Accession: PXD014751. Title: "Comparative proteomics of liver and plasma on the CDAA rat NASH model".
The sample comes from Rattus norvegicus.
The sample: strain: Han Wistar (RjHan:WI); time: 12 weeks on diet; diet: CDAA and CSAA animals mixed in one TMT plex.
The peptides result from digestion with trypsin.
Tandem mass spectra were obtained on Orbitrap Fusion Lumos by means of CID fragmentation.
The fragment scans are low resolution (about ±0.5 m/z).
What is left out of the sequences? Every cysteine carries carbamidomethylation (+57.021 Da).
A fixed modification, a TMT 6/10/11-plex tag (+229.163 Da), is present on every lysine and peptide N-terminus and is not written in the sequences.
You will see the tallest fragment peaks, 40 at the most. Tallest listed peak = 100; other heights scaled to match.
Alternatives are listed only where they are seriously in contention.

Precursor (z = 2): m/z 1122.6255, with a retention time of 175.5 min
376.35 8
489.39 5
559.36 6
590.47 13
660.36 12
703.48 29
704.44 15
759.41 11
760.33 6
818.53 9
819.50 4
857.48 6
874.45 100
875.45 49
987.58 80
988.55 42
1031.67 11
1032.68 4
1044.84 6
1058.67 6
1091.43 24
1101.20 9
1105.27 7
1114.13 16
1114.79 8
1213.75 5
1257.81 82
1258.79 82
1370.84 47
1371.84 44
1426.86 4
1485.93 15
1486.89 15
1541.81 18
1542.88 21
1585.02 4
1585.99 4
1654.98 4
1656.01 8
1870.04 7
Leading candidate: SNQTVDIPENVDITLK [0.99]
Modified residues: only the fixed ones
Elemental formula: C92[13C]8H168N22[15N]2O33
Calculated mass: 2243.2415 Da
Precursor mass error: -2.2 ppm
Bonds covered: 11 of 15
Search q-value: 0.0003
Neutral mass: 2243.236 Da
Order taken from the database: S1-Q3, P8-E9, N10-V11
Fragment assignments: 376.35 y1, 489.39 y2, 559.36 b3, 590.47 y3, 660.36 b4, 703.48 y4, 704.44 y4 iso1, 759.41 b5, 760.33 b5 iso1, 818.53 y5, 819.50 y5 iso1, 857.48 b6-NH3, 874.45 b6, 875.45 b6 iso1, 987.58 b7, 988.55 b7 iso1, 1031.67 y7, 1032.68 y7 iso1, 1213.75 b9, 1257.81 y9, 1370.84 y10, 1371.84 y10 iso1, 1426.86 b11, 1485.93 y11, 1486.89 y11 iso1, 1541.81 b12, 1542.88 b12 iso1, 1585.02 y12, 1585.99 y12 iso1, 1654.98 b13